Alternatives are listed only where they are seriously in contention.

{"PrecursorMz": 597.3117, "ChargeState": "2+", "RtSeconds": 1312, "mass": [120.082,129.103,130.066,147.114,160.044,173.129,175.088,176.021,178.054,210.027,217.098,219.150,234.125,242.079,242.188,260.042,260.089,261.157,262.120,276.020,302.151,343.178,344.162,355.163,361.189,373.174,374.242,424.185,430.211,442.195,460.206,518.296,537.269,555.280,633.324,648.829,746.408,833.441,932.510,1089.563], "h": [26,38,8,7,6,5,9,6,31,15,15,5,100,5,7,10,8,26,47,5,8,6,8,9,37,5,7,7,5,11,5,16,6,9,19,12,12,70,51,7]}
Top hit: NFVSIDGSIKN (confidence 99%)
Modified residues: none | Elemental formula: C52H84N14O18 | Mass error: +0.0 ppm | Matched intensity: 66% | Cleavages seen: 7 of 10 | From protein: D-alanine--D-alanine ligase (ddlA, Q1Q6C5) | Protein's organism: Kuenenia stuttgartiensis | Precursor neutral mass: 1192.609 Da
Fragment ions: 120.082 -> imm F; 234.125 -> a2; 242.079 -> int(DGS-H2O); 242.188 -> int(IK); 260.089 -> int(DGS); 261.157 -> y2; 262.120 -> b2; 343.178 -> b3-H2O; 344.162 -> b3-NH3; 361.189 -> b3; 373.174 -> int(SIDG); 374.242 -> y3; 430.211 -> b4-H2O; 518.296 -> y5; 633.324 -> y6; 746.408 -> y7; 833.441 -> y8; 932.510 -> y9

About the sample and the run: Taxon: Candidatus Kuenenia stuttgartensis. Experimental condition: run type: fraction series; strain: CSTR1; material: cell extract; extract: size exclusion fraction F18 (0.5 mL); fraction: F18. Digestion was done with trypsin. Instrument: Orbitrap Fusion (fragmentation by HCD).